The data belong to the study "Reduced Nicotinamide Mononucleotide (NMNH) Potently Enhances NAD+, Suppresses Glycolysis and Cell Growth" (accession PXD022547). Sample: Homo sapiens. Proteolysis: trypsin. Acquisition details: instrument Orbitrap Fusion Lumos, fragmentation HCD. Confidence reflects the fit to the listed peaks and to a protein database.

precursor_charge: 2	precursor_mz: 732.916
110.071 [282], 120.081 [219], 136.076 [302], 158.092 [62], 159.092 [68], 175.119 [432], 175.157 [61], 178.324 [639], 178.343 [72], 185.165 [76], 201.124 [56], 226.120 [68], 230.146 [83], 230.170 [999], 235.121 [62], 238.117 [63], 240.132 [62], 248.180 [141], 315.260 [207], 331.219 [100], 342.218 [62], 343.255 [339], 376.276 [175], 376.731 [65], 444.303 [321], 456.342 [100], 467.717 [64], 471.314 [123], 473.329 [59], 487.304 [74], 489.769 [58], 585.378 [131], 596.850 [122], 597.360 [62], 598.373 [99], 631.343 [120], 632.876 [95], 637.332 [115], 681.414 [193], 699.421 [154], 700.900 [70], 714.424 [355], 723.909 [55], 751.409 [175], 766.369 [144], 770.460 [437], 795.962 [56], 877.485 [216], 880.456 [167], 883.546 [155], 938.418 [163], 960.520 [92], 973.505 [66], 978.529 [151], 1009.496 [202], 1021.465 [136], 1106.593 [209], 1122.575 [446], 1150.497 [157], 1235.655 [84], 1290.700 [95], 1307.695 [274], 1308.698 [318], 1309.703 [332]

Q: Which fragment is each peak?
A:
230.170 cleaved tag
1122.575 y9
175.119 y1
714.424 b4
343.255 b1
136.076 immonium Y
877.485 b5
1106.593 b7
315.260 a1
1009.496 y8
751.409 y6
880.456 y7
978.529 b6
585.378 b3
456.342 b2
1290.700 b9
960.520 b6-H2O
487.304 y4
342.218 y3-NH3
158.092 y1-NH3
723.909 p-H2O^2+

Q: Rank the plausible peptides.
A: [+229.1629]-LLEEYTQLAR - 99%

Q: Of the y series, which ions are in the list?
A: y1, y4, y6, y7, y8 and y9.

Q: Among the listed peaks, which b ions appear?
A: b1, b2, b3, b4, b5, b6, b7 and b9.

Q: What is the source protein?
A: Deaminated glutathione amidase (NIT1, Q86X76), residues 109 to 118.

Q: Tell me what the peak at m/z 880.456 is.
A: The peak at m/z 880.456 is y7: the last 7 residues (EYTQLAR), charge 1+.